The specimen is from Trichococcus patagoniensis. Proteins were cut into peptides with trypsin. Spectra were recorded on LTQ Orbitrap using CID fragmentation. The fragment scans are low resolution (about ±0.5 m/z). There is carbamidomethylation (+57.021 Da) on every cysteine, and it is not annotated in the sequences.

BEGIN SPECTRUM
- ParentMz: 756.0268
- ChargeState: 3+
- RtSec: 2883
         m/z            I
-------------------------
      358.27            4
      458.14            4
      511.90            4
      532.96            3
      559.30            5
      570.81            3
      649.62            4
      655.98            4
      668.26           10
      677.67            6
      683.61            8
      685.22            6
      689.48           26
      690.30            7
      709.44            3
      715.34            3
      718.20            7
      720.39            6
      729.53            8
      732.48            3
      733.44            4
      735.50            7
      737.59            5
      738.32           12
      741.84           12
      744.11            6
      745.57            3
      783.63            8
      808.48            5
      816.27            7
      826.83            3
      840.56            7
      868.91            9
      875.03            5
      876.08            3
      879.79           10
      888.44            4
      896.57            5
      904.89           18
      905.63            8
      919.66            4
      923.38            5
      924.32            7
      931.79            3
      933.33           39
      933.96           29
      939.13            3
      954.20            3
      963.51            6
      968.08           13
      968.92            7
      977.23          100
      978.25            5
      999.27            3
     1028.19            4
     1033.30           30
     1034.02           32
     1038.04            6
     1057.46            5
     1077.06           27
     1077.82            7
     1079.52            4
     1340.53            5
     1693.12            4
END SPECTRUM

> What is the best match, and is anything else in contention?
ISLSGENTESEAEAFIEHFR - 0.99

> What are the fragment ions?
y17^2 977.23
y16^2 933.33
y18^2 1033.30
y19^2 1077.06
y18^3 689.48
y15^2 or b17^2 904.89
y17-H2O^2 968.08
y11^2 668.26
y7 919.66
b5 458.14